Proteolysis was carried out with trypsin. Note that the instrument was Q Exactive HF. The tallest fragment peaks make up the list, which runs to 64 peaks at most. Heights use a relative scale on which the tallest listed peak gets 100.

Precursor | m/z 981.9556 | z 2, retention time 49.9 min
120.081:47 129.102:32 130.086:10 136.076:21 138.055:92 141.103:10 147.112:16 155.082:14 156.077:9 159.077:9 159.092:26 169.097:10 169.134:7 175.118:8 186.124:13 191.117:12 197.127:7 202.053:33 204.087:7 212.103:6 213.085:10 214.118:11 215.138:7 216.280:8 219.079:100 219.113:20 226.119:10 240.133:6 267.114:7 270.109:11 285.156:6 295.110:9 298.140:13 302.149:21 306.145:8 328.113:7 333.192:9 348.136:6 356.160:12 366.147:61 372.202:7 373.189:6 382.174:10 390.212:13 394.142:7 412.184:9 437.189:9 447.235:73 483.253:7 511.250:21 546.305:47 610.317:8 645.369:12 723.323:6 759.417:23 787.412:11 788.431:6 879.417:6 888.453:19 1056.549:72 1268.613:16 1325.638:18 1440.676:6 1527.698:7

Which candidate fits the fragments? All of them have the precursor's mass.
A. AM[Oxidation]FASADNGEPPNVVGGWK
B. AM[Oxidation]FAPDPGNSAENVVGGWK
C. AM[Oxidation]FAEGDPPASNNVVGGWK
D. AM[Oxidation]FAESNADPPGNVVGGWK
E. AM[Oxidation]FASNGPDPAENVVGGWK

The answer is E, AM[Oxidation]FASNGPDPAENVVGGWK. b and y ions matched: 10 for A, 11 for B, 10 for C, 10 for D and 14 for E.

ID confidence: very strong
Peak labels:
120.081: immonium F
129.102: y1-H2O
130.086: y1-NH3
141.103: int PA-CO
147.112: y1
155.082: b2-CH4SO
159.077: int AS
159.092: immonium W
169.097: int PA
186.124: int NV-CO
191.117: int FA-CO
213.085: int PD
214.118: int NV
219.079: b2
219.113: int FA
267.114: int M[Oxidation]F-CO
270.109: int GPD
295.110: int M[Oxidation]F
298.140: int PAE
302.149: b3-CH4SO
306.145: int FAS
333.192: y2
348.136: b3-H2O
366.147: b3
372.202: y3-H2O
373.189: y3-NH3
390.212: y3
412.184: int PAEN
437.189: b4
447.235: y4
511.250: int PAENV
546.305: y5
610.317: int PAENVV
645.369: y6
759.417: y7
888.453: y8
1056.549: y10
1268.613: y12
1325.638: y13